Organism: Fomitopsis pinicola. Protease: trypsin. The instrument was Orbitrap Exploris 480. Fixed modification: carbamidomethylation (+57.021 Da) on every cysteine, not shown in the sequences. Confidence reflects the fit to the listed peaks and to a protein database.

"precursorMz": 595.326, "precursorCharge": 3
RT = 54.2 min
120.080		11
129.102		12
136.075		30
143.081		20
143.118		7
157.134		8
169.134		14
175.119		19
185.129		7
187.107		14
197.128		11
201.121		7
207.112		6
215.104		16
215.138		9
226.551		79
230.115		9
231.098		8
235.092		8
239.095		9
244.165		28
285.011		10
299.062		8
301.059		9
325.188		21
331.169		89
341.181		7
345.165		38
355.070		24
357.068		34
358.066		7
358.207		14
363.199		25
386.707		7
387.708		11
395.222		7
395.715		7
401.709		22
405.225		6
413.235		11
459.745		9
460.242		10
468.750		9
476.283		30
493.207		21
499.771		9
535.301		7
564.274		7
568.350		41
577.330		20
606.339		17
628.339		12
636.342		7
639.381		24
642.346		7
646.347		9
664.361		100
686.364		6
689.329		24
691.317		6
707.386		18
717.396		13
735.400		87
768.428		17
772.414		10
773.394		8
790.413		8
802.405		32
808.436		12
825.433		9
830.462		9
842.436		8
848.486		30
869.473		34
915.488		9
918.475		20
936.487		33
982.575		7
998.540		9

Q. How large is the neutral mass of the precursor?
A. M = (m/z − 1.00728) × 3 = 1782.956 Da.

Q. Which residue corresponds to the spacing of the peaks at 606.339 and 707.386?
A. The gap is 101.047, which matches threonine (T), residue mass 101.048.

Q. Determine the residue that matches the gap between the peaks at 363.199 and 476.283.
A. The residue matching the gap of 113.084 is leucine or isoleucine (L/I), residue mass 113.084.

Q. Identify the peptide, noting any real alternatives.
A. AAVNHLTTQLASTLTSR
Chance of being right: 0.99

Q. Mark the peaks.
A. b2 = 143.081, y1 = 175.119, y3 = 363.199, b8-H2O++ = 395.715, b9-H2O++ = 459.745, b9-H2O++ 13C = 460.242, b9++ = 468.750, y4 = 476.283, y5 = 577.330, b6 = 606.339, y6-H2O = 646.347, y6 = 664.361, b7 = 707.386, y7-H2O = 717.396, y7 = 735.400, b8-H2O = 790.413, b8 = 808.436, y8 = 848.486, b9-H2O = 918.475, b9 = 936.487

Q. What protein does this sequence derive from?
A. Putative NADPH-dependent beta-ketoacyl reductase (DAEQUDRAFT_733071, A0A165L933, Daedalea quercina), residues 185 to 201 (shared; other genes: 1).